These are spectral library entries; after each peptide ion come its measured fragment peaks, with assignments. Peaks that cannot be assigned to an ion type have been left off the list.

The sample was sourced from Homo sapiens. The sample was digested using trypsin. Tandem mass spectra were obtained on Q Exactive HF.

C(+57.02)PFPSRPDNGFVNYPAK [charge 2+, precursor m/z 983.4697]
Mz:136.08 rel_int:0.261 annotation:imm. Y
Mz:147.11 rel_int:0.356 annotation:y1+
Mz:185.09 rel_int:0.057 annotation:int PS
Mz:213.09 rel_int:0.046 annotation:int PD
Mz:218.15 rel_int:0.165 annotation:y2+
Mz:258.09 rel_int:0.046 annotation:b2+
Mz:297.19 rel_int:0.070 annotation:y3-H2O+
Mz:315.20 rel_int:1.000 annotation:y3+
Mz:405.16 rel_int:0.312 annotation:b3+
Mz:478.26 rel_int:0.232 annotation:y4+
Mz:575.28 rel_int:0.062 annotation:y5-NH3+
Mz:592.31 rel_int:0.127 annotation:y5+
Mz:638.28 rel_int:0.050 annotation:b11++
Mz:687.82 rel_int:0.071 annotation:b12++
Mz:744.84 rel_int:0.158 annotation:b13++
Mz:957.42 rel_int:0.231 annotation:b8+
Mz:974.46 rel_int:0.070 annotation:parent-H2O++
Mz:974.97 rel_int:0.102 annotation:parent-NH3++
Mz:1009.51 rel_int:0.119 annotation:y9+
Mz:1275.55 rel_int:0.083 annotation:b11+
Mz:1356.63 rel_int:0.051 annotation:b12-H2O+
Mz:1374.63 rel_int:0.151 annotation:b12+
Mz:1488.67 rel_int:0.170 annotation:b13+
Mz:1561.79 rel_int:0.093 annotation:y14+
Mz:1651.72 rel_int:0.331 annotation:b14+
Assignment confidence: firm